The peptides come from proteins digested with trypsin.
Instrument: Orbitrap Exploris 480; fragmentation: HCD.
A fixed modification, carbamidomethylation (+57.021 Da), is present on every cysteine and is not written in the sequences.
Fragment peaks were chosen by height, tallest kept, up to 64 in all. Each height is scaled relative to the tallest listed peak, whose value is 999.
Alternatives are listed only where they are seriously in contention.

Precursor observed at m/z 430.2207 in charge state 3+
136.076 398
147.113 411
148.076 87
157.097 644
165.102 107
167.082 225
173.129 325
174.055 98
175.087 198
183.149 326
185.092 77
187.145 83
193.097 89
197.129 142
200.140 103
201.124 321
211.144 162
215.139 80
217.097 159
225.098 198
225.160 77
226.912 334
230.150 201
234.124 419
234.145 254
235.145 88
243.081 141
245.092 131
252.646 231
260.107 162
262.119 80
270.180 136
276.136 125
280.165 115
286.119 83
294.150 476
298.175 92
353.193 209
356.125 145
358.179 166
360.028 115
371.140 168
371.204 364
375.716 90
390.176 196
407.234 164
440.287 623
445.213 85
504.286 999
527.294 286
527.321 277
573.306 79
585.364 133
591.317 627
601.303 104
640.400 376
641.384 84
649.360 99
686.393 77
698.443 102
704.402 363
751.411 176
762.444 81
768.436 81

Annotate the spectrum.
147.11	y1
234.12	a2
234.15	y2
245.09	b2-17
262.12	b2
353.19	y3-18
371.20	y3
375.72	y7-18^2+
390.18	b3
527.29	y5
751.41	y7-17
768.44	y7

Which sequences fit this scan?
  NFQMQLGVHSK (prob. 99%)

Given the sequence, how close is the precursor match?
Calculation gives m/z 430.2204, hence an error of +0.7 ppm.

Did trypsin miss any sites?
Missed cleavages: none.